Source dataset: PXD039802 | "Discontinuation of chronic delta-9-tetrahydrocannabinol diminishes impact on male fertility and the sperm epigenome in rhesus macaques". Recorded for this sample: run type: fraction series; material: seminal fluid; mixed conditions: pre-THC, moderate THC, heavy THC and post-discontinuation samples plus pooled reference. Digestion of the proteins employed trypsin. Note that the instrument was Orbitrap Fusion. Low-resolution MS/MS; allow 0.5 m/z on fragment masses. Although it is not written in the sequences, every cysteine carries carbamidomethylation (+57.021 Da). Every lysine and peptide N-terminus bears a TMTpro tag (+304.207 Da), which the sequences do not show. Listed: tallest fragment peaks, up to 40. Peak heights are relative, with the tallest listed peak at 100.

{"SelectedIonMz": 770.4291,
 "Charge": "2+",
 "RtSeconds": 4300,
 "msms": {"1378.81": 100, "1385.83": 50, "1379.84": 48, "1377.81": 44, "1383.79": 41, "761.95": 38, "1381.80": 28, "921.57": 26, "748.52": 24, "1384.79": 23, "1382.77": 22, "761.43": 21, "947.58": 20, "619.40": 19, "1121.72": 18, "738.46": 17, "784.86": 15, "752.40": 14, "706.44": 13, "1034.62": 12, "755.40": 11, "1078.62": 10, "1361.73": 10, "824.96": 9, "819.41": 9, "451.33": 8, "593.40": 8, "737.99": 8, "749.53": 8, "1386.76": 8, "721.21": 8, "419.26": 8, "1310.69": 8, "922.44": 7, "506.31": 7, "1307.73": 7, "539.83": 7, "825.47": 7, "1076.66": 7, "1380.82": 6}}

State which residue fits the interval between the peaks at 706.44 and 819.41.
For a gap of 112.97, the match is leucine or isoleucine (L/I), with residue mass 113.08.

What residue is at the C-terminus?
R = arginine.

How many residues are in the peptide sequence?
11 residues long.

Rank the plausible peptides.
NSLSLQMSSLR
Confidence: near certain

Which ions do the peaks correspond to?
419.26 b1; 506.31 b2; 593.40 y5; 619.40 b3; 706.44 b4; 761.43 prec-H2O^2; 819.41 b5; 921.57 y8; 922.44 y8 13C; 947.58 b6; 1034.62 y9; 1078.62 b7; 1121.72 y10

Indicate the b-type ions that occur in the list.
b1, b2, b3, b4, b5, b6 and b7.

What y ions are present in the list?
y5, y8, y9 and y10.

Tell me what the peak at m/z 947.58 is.
Ion b6 is the peak at m/z 947.58: the first 6 residues (NSLSLQ), charge 1+.